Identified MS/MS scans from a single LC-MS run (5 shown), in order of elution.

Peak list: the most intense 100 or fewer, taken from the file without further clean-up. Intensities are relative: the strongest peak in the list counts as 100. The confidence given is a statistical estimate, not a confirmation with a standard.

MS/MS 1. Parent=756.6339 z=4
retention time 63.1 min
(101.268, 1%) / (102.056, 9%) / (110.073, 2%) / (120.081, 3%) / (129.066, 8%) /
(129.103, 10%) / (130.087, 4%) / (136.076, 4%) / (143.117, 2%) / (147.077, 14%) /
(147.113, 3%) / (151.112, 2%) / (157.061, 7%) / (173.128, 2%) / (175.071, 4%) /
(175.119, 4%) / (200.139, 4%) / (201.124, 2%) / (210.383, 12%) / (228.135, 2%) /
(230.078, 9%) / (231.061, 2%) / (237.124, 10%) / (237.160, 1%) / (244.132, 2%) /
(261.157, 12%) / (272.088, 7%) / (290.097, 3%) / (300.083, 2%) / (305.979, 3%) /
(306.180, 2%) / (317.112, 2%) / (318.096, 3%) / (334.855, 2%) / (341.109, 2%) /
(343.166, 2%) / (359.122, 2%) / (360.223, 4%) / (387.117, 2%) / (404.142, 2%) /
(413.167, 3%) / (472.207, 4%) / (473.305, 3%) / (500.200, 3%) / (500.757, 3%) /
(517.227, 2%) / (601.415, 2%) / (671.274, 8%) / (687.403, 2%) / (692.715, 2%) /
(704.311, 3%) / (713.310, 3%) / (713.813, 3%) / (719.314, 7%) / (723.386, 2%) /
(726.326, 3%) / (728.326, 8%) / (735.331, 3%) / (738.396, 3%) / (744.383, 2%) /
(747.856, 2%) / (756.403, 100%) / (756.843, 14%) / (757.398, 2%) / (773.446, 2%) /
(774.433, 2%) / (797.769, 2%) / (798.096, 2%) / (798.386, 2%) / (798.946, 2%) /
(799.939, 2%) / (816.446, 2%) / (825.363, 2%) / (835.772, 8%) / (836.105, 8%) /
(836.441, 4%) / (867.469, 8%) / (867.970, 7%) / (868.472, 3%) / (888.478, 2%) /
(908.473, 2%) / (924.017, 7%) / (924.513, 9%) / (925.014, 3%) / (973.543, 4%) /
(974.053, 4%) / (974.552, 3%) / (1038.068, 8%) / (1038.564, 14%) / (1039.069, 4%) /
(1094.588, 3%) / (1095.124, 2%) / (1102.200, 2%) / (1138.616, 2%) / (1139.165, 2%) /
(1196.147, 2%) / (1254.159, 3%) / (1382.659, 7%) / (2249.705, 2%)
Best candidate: SSDNLDDSIEVIHDRPVQIDGDKLVNK selected as M+2
Confidence: 99%
Protein: Thioredoxin-disulfide reductase (trxB, Q186P9)
Position in protein: 183-209
Taxon: Clostridioides difficile
Fragment annotation: 147.11 y1, 261.16 y2, 360.22 y3, 473.31 y4, 237.16 y4++, 601.42 y5, 773.45 y7, 888.48 y8, 798.95 y14++, 867.47 y15++, 924.02 y16++, 973.54 y17++, 1038.07 y18++, 1094.59 y19++, 835.77 y22+++, 175.07 b2, 290.10 b3, 404.14 b4, 517.23 b5, 129.10 y1-H2O, 130.09 y1-NH3, 244.13 y2-NH3, 157.06 b2-H2O, 272.09 b3-H2O, 387.12 b4-NH3, 500.20 b5-NH3, 704.31 b13-H2O++, 147.08 a2, 300.08 int(DDS-H2O), 317.11 int(SDN), 318.10 int(DDS), 102.06 imm(E), 110.07 imm(H), 836.11 y22+++ iso1, 836.44 y22+++ iso2, 867.97 y15++ iso1, 868.47 y15++ iso2, 924.51 y16++ iso1, 925.01 y16++ iso2, 1038.56 y18++ iso1, 1039.07 y18++ iso2

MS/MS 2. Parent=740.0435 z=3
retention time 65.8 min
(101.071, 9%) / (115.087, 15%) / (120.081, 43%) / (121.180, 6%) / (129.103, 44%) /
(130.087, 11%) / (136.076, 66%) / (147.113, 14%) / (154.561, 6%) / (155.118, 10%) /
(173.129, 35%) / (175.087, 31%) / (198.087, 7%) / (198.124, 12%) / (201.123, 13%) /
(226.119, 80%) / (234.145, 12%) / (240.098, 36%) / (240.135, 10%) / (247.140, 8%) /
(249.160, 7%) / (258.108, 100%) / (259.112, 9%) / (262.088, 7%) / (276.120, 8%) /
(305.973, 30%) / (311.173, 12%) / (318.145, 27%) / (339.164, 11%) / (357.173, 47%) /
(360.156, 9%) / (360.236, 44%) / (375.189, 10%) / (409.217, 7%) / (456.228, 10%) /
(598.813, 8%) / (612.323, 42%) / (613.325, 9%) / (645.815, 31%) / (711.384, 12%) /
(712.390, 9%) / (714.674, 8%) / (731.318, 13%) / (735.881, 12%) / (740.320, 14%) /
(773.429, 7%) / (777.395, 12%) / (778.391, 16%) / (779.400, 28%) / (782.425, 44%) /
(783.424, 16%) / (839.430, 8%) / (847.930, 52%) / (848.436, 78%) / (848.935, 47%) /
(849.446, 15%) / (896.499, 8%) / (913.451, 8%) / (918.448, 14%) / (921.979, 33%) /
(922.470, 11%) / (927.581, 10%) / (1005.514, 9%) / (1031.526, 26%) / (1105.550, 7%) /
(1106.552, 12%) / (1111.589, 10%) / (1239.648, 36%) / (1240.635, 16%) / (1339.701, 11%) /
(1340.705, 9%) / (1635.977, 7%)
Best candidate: SSTVFPQMVEN(deam)TIAVHDGRK selected as M+1
Confidence: 85%
Protein: Small ribosomal subunit protein uS19 (rpsS, Q18CG2)
Position in protein: 37-56
Taxon: Clostridioides difficile
Fragment annotation: 147.11 y1, 360.24 y3, 612.32 y5, 711.38 y6, 782.43 y7, 1111.59 y10, 1240.64 y11, 1339.70 y12, 735.88 y13++, 848.44 y15++, 276.12 b3, 375.19 b4, 129.10 y1-H2O, 130.09 y1-NH3, 839.43 y15-H2O++, 913.45 y16-NH3++, 258.11 b3-H2O, 357.17 b4-H2O, 173.13 int(TV-CO), 198.12 int(PQ-CO), 201.12 int(TV), 226.12 int(PQ), 456.23 int(PQMV), 101.07 imm(Q), 120.08 imm(F), 259.11 b3-H2O iso1, 613.33 y5 iso1, 712.39 y6 iso1, 783.42 y7 iso1, 848.94 y15++ iso1, 1340.71 y12 iso1

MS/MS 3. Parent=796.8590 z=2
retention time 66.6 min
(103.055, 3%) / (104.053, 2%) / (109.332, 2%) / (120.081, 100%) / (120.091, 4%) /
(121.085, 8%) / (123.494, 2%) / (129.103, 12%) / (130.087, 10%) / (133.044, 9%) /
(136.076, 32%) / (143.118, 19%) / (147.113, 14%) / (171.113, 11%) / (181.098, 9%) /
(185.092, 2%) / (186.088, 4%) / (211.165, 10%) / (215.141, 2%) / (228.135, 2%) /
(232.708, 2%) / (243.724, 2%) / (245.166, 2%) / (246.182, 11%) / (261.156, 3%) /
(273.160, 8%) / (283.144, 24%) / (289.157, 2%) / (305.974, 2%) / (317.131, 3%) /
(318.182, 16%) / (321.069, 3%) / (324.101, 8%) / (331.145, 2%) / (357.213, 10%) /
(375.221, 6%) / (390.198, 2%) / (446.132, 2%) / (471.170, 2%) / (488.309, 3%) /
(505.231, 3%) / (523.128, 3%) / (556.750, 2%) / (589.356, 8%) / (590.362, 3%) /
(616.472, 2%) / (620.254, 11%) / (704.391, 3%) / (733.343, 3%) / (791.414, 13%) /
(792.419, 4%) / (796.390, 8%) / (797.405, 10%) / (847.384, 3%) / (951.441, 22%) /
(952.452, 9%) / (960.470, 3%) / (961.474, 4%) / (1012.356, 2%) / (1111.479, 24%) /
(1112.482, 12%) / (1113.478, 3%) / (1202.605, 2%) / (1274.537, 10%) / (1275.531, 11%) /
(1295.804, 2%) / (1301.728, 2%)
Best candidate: GLFYC(cam)C(cam)SDTIEVK selected as M+1
Confidence: 99%
Protein: Transcriptional regulator, TRAP family (CD630_31580, Q184Z7)
Position in protein: 137-149
Taxon: Clostridioides difficile
Fragment annotation: 147.11 y1, 246.18 y2, 375.22 y3, 488.31 y4, 589.36 y5, 704.39 y6, 791.41 y7, 951.44 y8, 1111.48 y9, 1274.54 y10, 171.11 b2, 318.18 b3, 129.10 y1-H2O, 130.09 y1-NH3, 357.21 y3-H2O, 143.12 a2, 215.14 int(TI), 321.07 int(C(cam)C(cam)), 324.10 int(YC(cam)), 471.17 int(FYC(cam)), 523.13 int(C(cam)C(cam)SD), 120.08 imm(F), 133.04 imm(C(cam)), 136.08 imm(Y), 121.09 imm(F) iso1, 590.36 y5 iso1, 792.42 y7 iso1, 952.45 y8 iso1, 1112.48 y9 iso1, 1113.48 y9 iso2, 1275.53 y10 iso1

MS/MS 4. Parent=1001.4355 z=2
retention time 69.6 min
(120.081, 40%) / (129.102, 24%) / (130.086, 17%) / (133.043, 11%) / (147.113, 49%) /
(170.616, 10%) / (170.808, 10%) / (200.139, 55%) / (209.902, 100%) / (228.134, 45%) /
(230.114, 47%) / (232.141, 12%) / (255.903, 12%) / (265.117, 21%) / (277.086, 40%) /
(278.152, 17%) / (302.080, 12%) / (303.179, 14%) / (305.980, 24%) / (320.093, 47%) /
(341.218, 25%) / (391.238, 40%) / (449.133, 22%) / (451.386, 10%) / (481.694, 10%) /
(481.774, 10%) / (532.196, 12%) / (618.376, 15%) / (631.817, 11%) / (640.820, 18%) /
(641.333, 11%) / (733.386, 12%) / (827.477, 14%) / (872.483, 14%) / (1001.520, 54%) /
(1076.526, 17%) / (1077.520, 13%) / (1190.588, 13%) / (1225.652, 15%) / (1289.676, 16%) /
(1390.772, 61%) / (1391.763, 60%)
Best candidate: GDM(ox)EFNTNDLDDQVLMK selected as M+1
Confidence: 98%
Protein: Glutamate--tRNA ligase (gltX, Q18CD6)
Position in protein: 179-195
Taxon: Clostridioides difficile
Fragment annotation: 147.11 y1, 278.15 y2, 391.24 y3, 618.38 y5, 733.39 y6, 1076.53 y9, 1190.59 y10, 320.09 b3, 449.13 b4, 129.10 y1-H2O, 130.09 y1-NH3, 302.08 b3-H2O, 341.22 int(QVL), 120.08 imm(F), 1077.52 y9 iso1

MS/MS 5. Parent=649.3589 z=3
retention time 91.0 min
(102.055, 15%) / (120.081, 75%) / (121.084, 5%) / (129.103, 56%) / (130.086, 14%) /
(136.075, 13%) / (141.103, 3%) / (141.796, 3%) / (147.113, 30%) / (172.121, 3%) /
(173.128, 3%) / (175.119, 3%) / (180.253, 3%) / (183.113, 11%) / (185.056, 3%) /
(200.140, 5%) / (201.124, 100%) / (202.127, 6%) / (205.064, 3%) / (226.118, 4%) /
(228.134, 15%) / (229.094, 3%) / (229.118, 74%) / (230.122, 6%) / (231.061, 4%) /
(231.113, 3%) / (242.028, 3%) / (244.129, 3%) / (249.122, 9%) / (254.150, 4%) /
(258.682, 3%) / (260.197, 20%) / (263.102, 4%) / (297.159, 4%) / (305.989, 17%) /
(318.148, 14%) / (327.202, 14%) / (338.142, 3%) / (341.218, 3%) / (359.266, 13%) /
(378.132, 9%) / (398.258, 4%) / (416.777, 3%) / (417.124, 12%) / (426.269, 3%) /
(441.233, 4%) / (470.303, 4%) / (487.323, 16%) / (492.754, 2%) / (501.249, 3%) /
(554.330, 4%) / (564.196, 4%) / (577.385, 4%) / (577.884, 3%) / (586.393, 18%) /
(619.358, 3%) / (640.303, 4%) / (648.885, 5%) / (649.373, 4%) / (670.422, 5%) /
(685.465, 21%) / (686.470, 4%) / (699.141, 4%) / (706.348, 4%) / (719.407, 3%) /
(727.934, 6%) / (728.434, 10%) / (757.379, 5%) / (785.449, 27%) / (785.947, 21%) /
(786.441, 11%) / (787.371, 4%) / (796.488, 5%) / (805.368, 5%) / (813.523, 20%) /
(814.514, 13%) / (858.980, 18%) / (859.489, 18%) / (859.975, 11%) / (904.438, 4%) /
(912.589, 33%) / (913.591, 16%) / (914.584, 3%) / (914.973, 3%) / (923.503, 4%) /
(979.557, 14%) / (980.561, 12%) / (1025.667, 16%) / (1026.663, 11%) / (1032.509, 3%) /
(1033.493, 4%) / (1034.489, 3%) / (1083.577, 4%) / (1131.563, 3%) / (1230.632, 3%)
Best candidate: VEFNDADKLVQVVEVIK selected as M+1
Confidence: 99%
Protein: Electron transfer flavoprotein subunit alpha (etfA_2, A0AAX3GWU8)
Position in protein: 182-198
Taxon: Clostridioides difficile
Fragment annotation: 147.11 y1, 260.20 y2, 359.27 y3, 814.51 y7, 728.43 y13++, 785.45 y14++, 858.98 y15++, 923.50 y16++, 229.12 b2, 1032.51 b9, 1131.56 b10, 129.10 y1-H2O, 130.09 y1-NH3, 470.30 y4-H2O, 796.49 y7-H2O, 719.41 y13-H2O++, 201.12 a2, 200.14 int(VQ-CO), 228.13 int(VQ), 244.13 int(DK), 327.20 int(VQV), 341.22 int(LVQ), 426.27 int(VQVV), 102.06 imm(E), 120.08 imm(F), 121.08 imm(F) iso1, 202.13 a2 iso1, 230.12 b2 iso1, 785.95 y14++ iso1, 859.49 y15++ iso1

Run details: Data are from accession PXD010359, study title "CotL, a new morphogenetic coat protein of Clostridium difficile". Sample organism: Clostridioides difficile 630. The sample: strain: 630; material: spores; extract: total spore proteins, urea 8 M. The enzyme used for digestion was trypsin. Fragmentation was carried out by HCD, with Q Exactive HF as the instrument.